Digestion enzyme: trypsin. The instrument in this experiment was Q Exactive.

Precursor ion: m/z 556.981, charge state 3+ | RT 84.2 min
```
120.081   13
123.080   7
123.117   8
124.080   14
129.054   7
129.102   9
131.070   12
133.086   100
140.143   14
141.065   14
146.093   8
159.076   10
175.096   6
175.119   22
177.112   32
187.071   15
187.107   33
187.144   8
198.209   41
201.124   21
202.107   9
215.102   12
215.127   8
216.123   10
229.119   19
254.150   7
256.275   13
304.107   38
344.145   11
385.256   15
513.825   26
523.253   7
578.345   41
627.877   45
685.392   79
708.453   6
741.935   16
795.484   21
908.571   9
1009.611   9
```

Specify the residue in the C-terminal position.
R, arginine.

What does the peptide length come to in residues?
A total of 15 residues.

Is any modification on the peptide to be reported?
No, none.

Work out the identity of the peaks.
a2 = 159.076; y1 = 175.119; b2 = 187.071; internal DID = 344.145; y3 = 385.256; y9²⁺ = 513.825; y10²⁺ = 578.345; y11²⁺ = 627.877; y12²⁺ = 685.392; y6-NH3 = 708.453; y13²⁺ = 741.935; y7-NH3 = 795.484; y8-NH3 = 908.571; y9-NH3 = 1009.611

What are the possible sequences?
* ADIDVETLSALRPIR 0.99